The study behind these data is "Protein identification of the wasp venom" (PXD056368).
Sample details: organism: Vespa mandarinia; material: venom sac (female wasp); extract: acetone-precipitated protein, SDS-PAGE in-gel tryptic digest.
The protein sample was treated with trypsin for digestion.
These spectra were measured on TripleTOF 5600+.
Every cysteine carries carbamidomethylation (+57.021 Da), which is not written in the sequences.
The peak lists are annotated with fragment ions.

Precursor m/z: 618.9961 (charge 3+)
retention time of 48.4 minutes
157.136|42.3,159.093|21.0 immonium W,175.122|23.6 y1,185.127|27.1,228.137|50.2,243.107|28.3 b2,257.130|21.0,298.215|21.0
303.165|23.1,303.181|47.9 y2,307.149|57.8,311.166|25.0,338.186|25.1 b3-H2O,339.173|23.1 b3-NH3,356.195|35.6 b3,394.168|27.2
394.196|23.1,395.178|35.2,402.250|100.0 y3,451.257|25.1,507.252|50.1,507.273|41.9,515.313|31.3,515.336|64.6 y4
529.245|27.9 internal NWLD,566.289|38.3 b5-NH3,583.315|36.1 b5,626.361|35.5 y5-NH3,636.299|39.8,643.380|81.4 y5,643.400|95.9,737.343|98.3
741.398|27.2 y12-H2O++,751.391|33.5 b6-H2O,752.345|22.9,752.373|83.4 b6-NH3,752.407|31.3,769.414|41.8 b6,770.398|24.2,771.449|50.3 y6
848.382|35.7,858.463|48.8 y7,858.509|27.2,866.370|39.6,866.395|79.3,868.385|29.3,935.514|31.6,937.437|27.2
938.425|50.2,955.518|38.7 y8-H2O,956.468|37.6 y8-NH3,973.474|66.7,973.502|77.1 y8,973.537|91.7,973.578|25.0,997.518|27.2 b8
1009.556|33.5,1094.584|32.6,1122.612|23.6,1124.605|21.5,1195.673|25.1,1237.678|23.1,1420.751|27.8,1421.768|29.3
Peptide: QNILNWLDSQQLVQR (99%)
Formula: C81H131N25O25
Matched intensity: 41%
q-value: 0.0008
Measured neutral mass: 1853.966 Da